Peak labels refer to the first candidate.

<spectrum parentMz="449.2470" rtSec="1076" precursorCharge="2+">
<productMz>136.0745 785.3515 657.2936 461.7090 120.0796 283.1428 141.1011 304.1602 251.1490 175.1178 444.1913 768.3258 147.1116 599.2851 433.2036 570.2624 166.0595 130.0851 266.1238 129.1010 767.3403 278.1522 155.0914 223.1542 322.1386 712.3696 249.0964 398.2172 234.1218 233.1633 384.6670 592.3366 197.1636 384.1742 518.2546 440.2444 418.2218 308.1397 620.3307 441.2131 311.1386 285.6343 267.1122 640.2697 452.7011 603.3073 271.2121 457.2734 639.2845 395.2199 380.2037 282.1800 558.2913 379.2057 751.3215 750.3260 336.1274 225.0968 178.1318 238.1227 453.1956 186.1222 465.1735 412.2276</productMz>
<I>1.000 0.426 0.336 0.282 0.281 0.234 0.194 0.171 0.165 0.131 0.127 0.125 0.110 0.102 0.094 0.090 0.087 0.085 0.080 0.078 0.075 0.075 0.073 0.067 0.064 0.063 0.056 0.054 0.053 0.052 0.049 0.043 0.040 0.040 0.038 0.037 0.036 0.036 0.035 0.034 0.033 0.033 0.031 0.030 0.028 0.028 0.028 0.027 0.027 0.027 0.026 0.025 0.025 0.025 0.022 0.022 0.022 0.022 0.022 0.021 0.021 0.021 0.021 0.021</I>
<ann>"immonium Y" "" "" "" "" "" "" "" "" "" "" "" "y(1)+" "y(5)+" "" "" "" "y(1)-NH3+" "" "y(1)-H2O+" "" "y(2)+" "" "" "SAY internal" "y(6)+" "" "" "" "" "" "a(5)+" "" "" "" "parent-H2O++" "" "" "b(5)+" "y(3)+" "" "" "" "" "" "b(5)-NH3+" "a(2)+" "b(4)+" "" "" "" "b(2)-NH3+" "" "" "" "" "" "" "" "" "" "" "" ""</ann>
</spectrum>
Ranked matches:
* K(+57.02)ISAYMK 40%
* (+57.02)-KISAYMK 10%

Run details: Organism(s): Mus musculus. The study asks how amino acids regulate ammonia removal and shows that SIRT4 removes lysine carbamylation from ornithine transcarbamylase (OTC K307) to inactivate it. These two runs are carbamyl-lysine-enriched peptide analyses of mouse liver, used to screen for carbamylated proteins. Recorded for this sample: material: liver; extract: carbamyl-lysine peptide immunoenrichment. Proteins were subjected to digestion with trypsin. For these measurements the instrument was Orbitrap Fusion Lumos and fragmentation was done by HCD.